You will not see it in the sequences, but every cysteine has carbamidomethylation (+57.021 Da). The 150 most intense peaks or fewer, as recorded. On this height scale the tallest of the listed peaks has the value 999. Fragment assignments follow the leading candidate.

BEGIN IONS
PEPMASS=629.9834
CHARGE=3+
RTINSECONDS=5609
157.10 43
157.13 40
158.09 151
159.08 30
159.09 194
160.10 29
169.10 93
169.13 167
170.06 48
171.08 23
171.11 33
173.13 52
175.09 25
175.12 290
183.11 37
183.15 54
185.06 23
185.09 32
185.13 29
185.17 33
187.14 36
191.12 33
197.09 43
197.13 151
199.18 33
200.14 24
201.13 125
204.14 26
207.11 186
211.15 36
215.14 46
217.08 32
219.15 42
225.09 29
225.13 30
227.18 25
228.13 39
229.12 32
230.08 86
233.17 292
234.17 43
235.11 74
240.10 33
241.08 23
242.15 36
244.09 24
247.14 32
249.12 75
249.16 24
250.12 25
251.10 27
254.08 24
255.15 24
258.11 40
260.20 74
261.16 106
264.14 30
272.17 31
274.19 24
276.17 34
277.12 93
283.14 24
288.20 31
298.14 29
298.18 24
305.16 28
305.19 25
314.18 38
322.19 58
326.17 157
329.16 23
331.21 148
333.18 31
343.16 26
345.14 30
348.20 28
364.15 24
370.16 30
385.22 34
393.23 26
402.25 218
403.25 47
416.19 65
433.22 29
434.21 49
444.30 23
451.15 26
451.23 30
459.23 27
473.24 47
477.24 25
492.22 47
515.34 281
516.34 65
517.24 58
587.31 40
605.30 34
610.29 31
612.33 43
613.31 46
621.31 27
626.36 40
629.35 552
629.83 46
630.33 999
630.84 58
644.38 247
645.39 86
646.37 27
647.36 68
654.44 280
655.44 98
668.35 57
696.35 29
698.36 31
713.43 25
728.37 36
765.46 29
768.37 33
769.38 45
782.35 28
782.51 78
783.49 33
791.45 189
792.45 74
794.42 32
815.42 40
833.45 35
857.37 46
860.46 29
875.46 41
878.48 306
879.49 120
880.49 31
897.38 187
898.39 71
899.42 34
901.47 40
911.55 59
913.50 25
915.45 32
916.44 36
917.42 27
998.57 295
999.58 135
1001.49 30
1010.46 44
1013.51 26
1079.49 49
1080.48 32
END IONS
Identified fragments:
ion	m/z
y1-NH3	158.09
y1	175.12
internal AGV	228.13
internal LAG	242.15
y2	274.19
b2	276.17
y3-NH3	314.18
y3	331.21
internal ISF	348.20
internal SFE	364.15
y4-NH3	385.22
y4	402.25
y4 isotope	403.25
internal YGDD	451.15
internal ISFE	477.24
y5	515.34
y5 isotope	516.34
y6-H2O	626.36
y6	644.38
y6 isotope	645.39
y14-H2O 2+	769.38
b7	782.35
y7	791.45
y7 isotope	792.45
y8	878.48
y8 isotope	879.49
y8 2nd isotope	880.49
b8	897.38
b8 isotope	898.39
b10-H2O	1079.49
Sequence: FKGNYGDDISFELAGVR
Confidence in the match: 0.99
Molecular formula: C85H126N22O27
Theoretical neutral mass: 1886.9163 Da
Precursor error: +6.4 ppm
Matched intensity: 28%
Cleavages seen: 11 of 16
Measured neutral mass: 1886.928 Da
Order not fixed by the main ion series: F1-K2, G3-D7

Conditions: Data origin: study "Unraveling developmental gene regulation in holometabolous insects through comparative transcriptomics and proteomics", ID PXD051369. Origin (species): Bombyx mori. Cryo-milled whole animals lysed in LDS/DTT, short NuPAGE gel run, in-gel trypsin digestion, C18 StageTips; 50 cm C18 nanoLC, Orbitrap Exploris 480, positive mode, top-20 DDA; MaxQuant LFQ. Recorded for this sample: material: whole animal; time: egg, freshly laid (white); stage: egg. Peptides were produced with trypsin as the protease. Note that the data were acquired on Orbitrap Exploris 480 with HCD fragmentation.